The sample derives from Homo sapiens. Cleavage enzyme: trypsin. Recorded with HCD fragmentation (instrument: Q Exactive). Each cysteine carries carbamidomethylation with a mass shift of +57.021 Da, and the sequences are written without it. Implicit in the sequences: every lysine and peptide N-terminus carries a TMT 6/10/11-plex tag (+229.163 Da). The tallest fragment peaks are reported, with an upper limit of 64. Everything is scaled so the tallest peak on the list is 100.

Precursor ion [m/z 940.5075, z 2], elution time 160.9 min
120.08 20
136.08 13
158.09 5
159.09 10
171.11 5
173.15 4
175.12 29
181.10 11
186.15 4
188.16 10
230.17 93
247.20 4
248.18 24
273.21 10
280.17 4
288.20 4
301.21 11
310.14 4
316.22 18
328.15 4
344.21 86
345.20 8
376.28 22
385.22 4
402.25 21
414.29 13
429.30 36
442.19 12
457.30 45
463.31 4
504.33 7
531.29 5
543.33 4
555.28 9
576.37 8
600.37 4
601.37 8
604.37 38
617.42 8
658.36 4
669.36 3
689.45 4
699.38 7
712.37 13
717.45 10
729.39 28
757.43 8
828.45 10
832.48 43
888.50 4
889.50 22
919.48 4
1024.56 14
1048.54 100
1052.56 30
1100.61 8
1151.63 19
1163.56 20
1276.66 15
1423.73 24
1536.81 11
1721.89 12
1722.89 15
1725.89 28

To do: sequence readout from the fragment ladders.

Given a precursor m/z of 940.5075 and a charge of 2+, the neutral mass equals 1879.000 Da.

y ladder as read from the C-terminus, with water plus a proton (19.018) as the base:
y1 175.12: +156.10 = R
y2 288.20: +113.08 = L/I
y3 402.25: +114.05 = N
y4 531.29: +129.04 = E
y6 729.39: +198.10 = tentatively P + T, order unknown
y7 828.45: +99.06 = V
y9 1048.54: +220.09 = tentatively G + Y, order unknown
y10 1163.56: +115.02 = D
y11 1276.66: +113.10 = L/I
y12 1423.73: +147.07 = F
y13 1536.81: +113.08 = L/I
Intact peptide (MH+) less the final y ion: 343.20 = N with the terminal +229.16

Take a proton (1.007) as the start and read the b series from the N-terminus:
b1 344.21: +343.20 = N with the terminal +229.16
b2 457.30: +113.09 = L/I
b3 604.37: +147.07 = F
b4 717.45: +113.08 = L/I
b5 832.48: +115.03 = D
b6 889.50: +57.02 = G
b7 1052.56: +163.06 = Y
b8 1151.63: +99.07 = V

These steps get as far as NLFLDGYV[198.10 Da]ENLR, leaving the gaps open. Read L as L or I.

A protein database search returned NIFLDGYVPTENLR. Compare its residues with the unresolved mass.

Gap 198.10 -> PT (198.100)
Total: 1879.004 Da calculated, 1879.000 Da from the precursor.

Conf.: very strong
Matched peaks: y(1) +R 175.12, y(2) +L 288.20, y(3) +N 402.25, y(4) +E 531.29, y(6) +PT 729.39, y(7) +V 828.45, y(9) +GY 1048.54, y(10) +D 1163.56, y(11) +L 1276.66, y(12) +F 1423.73, y(12)++ 712.37, y(13) +I 1536.81, b(1) +N 344.21, b(2) +I 457.30, b(3) +F 604.37, b(4) +L 717.45, b(5) +D 832.48, b(6) +G 889.50, b(7) +Y 1052.56, b(8) +V 1151.63, y(1)-NH3 158.09, y(3)-NH3 385.22, a(1) 316.22, a(2) 429.30, a(3) 576.37, a(4) 689.45, a(7) 1024.56, PTE-H2O internal 310.14, PTE internal 328.15, PTEN internal 442.19, PTENL internal 555.28, F immonium 120.08, Y immonium 136.08, intact tag 230.17